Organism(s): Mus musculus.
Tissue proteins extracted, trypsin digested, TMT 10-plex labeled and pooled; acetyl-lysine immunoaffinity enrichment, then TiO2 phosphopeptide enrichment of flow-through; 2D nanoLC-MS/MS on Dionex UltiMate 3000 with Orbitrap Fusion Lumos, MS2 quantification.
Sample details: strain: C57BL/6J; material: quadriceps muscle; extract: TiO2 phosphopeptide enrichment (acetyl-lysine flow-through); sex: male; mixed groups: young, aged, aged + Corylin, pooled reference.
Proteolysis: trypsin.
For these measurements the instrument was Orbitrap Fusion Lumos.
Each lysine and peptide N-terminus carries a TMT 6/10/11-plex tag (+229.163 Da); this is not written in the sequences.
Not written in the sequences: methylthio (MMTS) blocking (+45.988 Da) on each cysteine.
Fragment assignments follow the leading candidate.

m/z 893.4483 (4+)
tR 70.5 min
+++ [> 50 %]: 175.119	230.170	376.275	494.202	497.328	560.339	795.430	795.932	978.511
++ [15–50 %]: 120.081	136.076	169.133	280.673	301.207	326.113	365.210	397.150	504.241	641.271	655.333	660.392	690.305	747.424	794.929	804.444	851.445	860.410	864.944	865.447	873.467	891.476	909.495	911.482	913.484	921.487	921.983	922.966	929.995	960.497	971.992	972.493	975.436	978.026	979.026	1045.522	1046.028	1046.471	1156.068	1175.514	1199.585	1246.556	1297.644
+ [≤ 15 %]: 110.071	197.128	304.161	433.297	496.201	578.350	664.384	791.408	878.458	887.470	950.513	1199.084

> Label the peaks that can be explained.
- y1 +K, 376.275
- y2 +W(+15.99), 578.350
- y5 +SGE, 851.445
- y9^2+, 791.408
- y10^2+ +F, 864.944
- y12^2+ +VD, 971.992
- y13^2+ +F, 1045.522
- y16^2+ +SGY, 1199.084
- b1 +A, 301.207
- b3 +PV, 497.328
- b4 +Y, 660.392
- b5 +S, 747.424
- b6 +G, 804.444
- b7 +S, 891.476
- b8 +S, 978.511
- y2-H2O, 560.339
- b7-H2O, 873.467
- b8-H2O, 960.497
- a8, 950.513
- int. PVYSG, 504.241
- imm. F, 120.081
- imm. Y, 136.076
- intact tag, 230.170
- y10^2+ iso1, 865.447
- y12^2+ iso1, 972.493
- y13^2+ iso1, 1046.028
- y16^2+ iso1, 1199.585

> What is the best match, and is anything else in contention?
1) APVYSGSSPVSGYFVDFKEEDSGEW(+15.99)K - strong

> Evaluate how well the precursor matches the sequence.
That is an error of -4.8 ppm, since the calculated m/z is 893.4525.

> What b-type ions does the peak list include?
b1, b3, b4, b5, b6, b7 and b8.